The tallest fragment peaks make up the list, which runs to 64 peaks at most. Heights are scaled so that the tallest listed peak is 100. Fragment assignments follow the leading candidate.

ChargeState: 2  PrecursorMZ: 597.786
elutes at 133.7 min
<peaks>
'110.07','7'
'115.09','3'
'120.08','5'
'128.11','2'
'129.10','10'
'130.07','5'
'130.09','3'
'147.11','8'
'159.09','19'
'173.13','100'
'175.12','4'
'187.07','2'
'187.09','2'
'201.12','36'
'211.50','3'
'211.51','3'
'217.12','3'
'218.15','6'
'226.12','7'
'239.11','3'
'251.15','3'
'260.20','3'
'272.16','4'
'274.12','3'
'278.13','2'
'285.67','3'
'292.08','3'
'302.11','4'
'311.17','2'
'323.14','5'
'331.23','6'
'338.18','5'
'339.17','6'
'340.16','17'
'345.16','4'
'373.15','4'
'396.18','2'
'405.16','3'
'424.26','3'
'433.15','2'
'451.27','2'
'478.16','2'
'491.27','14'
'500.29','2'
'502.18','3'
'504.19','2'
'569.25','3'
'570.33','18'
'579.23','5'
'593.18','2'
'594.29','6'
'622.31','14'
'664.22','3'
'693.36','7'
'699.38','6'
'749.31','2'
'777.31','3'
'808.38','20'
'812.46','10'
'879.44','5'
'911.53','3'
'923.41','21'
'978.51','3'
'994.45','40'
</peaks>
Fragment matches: a2 173.13 | y8 994.45 | b2 201.12 | y7 923.41 | y6 808.38 | imm(W) 159.09 | y4 491.27 | y5 622.31 | y1-H2O 129.10 | y1 147.11 | y2 218.15 | y3 331.23 | AN(+0.98)W internal 373.15 | N(+0.98)W internal 302.11 | C(+57.02)LA internal 345.16 | b3 272.16 | y1-NH3 130.09 | MC(+57.02)L internal 405.16 | C(+57.02)L internal 274.12 | MC(+57.02) internal 292.08 | N(+0.98)WMC(+57.02) internal 593.18 | y6-NH3++ 396.18 | AN(+0.98)WM internal 504.19 | WMC(+57.02) internal 478.16 | AN(+0.98) internal 187.07 | N(+0.98)WM internal 433.15
ID: SLAN(+0.98)WMC(+57.02)LAK (99%)
Calculated monoisotopic mass: 1193.5573 Da; Share of listed intensity explained: 66%; Protein: Lysozyme C (LYZ, P61626); Protein positions: 42-51; Observed mass: 1193.557 Da; Order taken from the database: S1-L2

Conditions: The sample under study is from Homo sapiens. The sample: material: stimulated saliva; extract: LysC and trypsin digest; method: nano-LC C18 reversed phase, Q Exactive HF, top12 DDA HCD. Fragmentation: HCD.